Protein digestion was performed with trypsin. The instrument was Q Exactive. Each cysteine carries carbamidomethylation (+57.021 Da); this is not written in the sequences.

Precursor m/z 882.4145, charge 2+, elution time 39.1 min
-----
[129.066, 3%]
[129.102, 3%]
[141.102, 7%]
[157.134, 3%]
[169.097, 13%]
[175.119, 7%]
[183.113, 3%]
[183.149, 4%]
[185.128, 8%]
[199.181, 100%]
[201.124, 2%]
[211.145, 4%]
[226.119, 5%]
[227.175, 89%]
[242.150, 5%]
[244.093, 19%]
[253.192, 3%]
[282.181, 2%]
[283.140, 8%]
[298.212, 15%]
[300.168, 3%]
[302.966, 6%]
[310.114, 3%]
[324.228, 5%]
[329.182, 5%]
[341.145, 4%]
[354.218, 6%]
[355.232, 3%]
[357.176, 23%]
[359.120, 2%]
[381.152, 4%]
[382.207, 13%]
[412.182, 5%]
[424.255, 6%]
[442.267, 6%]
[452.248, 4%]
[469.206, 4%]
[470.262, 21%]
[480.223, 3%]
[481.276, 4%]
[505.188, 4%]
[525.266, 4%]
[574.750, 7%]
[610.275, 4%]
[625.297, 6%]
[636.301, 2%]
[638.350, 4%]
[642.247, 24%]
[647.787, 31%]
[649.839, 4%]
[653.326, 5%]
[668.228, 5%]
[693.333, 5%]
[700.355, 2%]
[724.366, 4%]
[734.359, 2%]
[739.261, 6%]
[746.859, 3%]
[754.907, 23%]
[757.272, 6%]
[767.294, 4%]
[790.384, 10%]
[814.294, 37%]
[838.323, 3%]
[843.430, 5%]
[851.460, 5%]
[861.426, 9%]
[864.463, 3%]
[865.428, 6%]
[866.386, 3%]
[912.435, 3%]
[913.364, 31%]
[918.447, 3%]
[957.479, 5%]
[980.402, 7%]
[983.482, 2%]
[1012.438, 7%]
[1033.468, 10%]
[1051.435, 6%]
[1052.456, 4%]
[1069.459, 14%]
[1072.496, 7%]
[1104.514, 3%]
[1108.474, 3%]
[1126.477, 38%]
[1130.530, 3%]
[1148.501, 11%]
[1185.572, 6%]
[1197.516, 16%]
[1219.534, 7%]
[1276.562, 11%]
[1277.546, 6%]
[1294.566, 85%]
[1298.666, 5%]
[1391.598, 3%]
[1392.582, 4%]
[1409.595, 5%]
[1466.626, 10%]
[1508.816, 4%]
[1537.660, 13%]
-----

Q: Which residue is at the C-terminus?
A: Glycine, symbol G.

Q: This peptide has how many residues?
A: The peptide has 20 residues.

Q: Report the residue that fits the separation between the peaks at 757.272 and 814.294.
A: The residue mass of glycine (G) is 57.021, which matches the gap of 57.022.

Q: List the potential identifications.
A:
1. LLAGDPAGGVVGDHAGDDAG (99%)

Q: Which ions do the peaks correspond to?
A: 129.066 y2-H2O; 141.102 internal-PA-CO; 157.134 internal-LA-CO; 169.097 internal-PA; 185.128 internal-LA; 199.181 a2; 226.119 internal-PAG; 227.175 b2; 242.150 internal-LAG; 244.093 y3-H2O; 283.140 internal-PAGG; 298.212 b3; 310.114 internal-GDH; 341.145 internal-AGDP; 355.232 b4; 357.176 internal-LAGD; 359.120 y4-H2O; 381.152 internal-GDHA; 382.207 internal-PAGGV; 442.267 a5; 452.248 b5-H2O; 470.262 b5; 481.276 internal-PAGGVV; 505.188 y6; 638.350 b7; 642.247 y7; 647.787 y15++; 739.261 y8-H2O; 757.272 y8; 814.294 y9; 851.460 b10; 913.364 y10; 1012.438 y11; 1051.435 y12-H2O; 1069.459 y12; 1108.474 y13-H2O; 1126.477 y13; 1197.516 y14; 1276.562 y15-H2O; 1294.566 y15; 1391.598 y16-H2O; 1409.595 y16; 1466.626 y17; 1537.660 y18

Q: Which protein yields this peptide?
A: Thiamine-binding protein domain-containing protein (FRAAL5905, Q0RDD9), residues 94 to 113.

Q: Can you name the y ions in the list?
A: y6, y7, y8, y9, y10, y11, y12, y13, y14, y15, y16, y17 and y18.